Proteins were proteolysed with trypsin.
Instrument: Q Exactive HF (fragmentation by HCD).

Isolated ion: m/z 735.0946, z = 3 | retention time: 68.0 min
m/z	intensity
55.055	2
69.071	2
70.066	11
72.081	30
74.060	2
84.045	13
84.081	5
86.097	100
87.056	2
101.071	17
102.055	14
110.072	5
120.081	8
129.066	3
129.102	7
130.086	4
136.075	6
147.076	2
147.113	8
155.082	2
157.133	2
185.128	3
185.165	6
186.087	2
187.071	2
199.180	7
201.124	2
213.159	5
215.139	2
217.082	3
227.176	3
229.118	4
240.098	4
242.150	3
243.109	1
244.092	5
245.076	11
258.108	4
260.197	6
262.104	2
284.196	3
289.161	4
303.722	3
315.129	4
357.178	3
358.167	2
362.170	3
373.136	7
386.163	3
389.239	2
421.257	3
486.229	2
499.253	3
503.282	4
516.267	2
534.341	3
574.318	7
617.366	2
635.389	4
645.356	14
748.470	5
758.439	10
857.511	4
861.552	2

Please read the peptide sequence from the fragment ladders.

With m/z 735.0946 and charge 3+, the precursor has a neutral mass of 2202.262 Da.

The y series is read from the C-terminus and starts from water plus a proton (19.018):
y1 147.113: +128.095 = K
y2 260.197: +113.084 = L/I
y3 389.239: +129.042 = E
y4 503.282: +114.043 = N
y5 574.318: +71.036 = A
y6 645.356: +71.038 = A
y7 758.439: +113.083 = L/I
y8 857.511: +99.072 = V
Delta mass, final y ion to intact peptide (MH+): 1345.76 = an open gap

b series, N-terminal end first, starting from the mass of a proton (1.007):
b2 227.176: +226.169 = perhaps L/I + L/I
b3 284.196: +57.020 = G
b4 421.257: +137.061 = H
b5 534.341: +113.084 = L/I
b6 635.389: +101.048 = T
b7 748.470: +113.081 = L/I
b8 861.552: +113.082 = L/I

The complement of y 857.511 lies 485.21 from b 861.552: an open gap

These steps get as far as [226.169]GHLTLL[485.21]VLAANELK, leaving the gaps open. Leu and Ile weigh the same, so both are written L.

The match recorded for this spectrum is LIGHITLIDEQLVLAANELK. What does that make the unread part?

226.169 Da is LI, whose residues add up to 226.168.
485.21 Da is DEQL, whose residues add up to 485.212.
Calculated mass 2202.262 Da; observed 2202.262 Da.

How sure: 99%
Marked peaks:
72.081 → imm. V
74.060 → y1++
84.045 → imm. E-H2O
84.081 → imm. K-NH3
86.097 → imm. L/I
87.056 → imm. N
101.071 → imm. Q
102.055 → imm. E
110.072 → imm. H
129.102 → y1-H2O
130.086 → y1-NH3
147.113 → y1
157.133 → int LA-CO
185.128 → int LA
185.165 → int LV-CO
186.087 → int AN
199.180 → a2
201.124 → int ID-CO
213.159 → int LV
215.139 → int IT
217.082 → int DE-CO
227.176 → b2
229.118 → int ID
240.098 → int EQ-H2O
242.150 → int QL
244.092 → int NE
245.076 → int DE
258.108 → int EQ
260.197 → y2
284.196 → b3
315.129 → int ANE
357.178 → int NEL
373.136 → int DEQ
389.239 → y3
421.257 → b4
503.282 → y4
534.341 → b5
574.318 → y5
635.389 → b6
645.356 → y6
748.470 → b7
758.439 → y7
857.511 → y8
861.552 → b8